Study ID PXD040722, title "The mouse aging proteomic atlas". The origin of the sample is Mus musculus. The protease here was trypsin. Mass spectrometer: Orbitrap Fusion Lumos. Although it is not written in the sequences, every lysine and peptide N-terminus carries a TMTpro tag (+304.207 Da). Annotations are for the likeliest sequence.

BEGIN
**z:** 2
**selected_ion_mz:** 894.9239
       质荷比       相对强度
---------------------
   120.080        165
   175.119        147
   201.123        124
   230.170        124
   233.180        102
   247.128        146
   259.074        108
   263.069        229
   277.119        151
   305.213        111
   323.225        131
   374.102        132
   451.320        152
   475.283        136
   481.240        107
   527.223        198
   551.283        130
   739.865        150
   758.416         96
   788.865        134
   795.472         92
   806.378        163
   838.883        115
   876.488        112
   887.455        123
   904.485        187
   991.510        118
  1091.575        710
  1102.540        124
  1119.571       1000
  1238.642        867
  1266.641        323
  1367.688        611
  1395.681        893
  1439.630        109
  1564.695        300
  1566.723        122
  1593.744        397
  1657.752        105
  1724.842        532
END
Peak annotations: 247.13: y2, 904.49: b6, 991.51: b7, 1119.57: b8, 1266.64: b9, 1395.68: b10, 1657.75: b12, 758.42: b5-NH3, 887.46: b6-NH3, 1102.54: b8-NH3, 551.28: b8-H2O(2+), 1593.74: b12-CH4SO, 876.49: a6, 1091.58: a8, 1238.64: a9, 1367.69: a10, 120.08: imm(F), 305.21: tag ion
Proposed peptides:
1) RAGGEESQFEM(+15.99)DI (near certain)
Modified residues: oxidation on M11; Formula: C68[13C]7H118N18[15N]2O28S; Calculated mass: 1787.8321 Da; Bond coverage: 7 of 12; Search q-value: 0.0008; Taxon: Mus musculus; Observed mass: 1787.833 Da